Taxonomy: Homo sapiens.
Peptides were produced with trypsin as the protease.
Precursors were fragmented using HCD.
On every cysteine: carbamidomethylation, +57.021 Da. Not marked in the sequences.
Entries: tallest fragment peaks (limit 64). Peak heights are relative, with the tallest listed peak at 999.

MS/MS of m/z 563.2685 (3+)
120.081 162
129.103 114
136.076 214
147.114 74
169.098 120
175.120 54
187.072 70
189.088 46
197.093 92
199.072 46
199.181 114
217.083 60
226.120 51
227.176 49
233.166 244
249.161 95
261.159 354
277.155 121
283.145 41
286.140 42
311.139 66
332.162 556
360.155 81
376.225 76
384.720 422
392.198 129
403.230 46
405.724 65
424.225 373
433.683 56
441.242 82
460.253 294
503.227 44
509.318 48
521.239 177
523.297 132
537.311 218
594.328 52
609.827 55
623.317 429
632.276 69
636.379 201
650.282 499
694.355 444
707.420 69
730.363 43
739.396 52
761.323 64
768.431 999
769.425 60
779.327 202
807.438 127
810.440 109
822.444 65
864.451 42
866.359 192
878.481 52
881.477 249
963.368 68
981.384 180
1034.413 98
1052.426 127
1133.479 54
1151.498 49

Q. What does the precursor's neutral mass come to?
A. Using (m/z − 1.00728) × 3, the mass is 1686.784 Da.

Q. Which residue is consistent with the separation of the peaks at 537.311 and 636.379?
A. Measured gap 99.068 versus residue mass 99.068: a match to valine (V).

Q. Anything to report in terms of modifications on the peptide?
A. Nope.

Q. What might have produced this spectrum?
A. IFYLVADSEEEMNK
Confidence: 99%

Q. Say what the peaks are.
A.
- y5, 650.282
- b3, 424.225
- b2, 261.159
- a2, 233.166
- b4, 537.311
- Imm-Y, 136.076
- y6, 779.327
- b5, 636.379
- y7, 866.359
- y8, 981.384
- y4, 521.239
- Imm-F, 120.081
- internal FYLV, 523.297
- y3, 392.198
- y9, 1052.426
- internal YL, 277.155
- y1-H2O, 129.103
- y9-H2O, 1034.413
- internal YL-CO, 249.161
- internal YLV, 376.225
- y1, 147.114
- internal AD, 187.072
- y5-H2O, 632.276
- b6, 707.420
- y8-H2O, 963.368
- internal FY, 311.139
- b7, 822.444
- y6-H2O, 761.323
- internal SE, 217.083
- y7++, 433.683
- y10-H2O, 1133.479
- y10, 1151.498
- a4, 509.318
- internal SE-H2O, 199.072
- internal SE-CO, 189.088
- y4-H2O, 503.227
- internal VAD, 286.140
- internal FY-CO, 283.145

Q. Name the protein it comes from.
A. GRB2-associated-binding protein 1 (GAB1, Q13480), residues 93 to 106.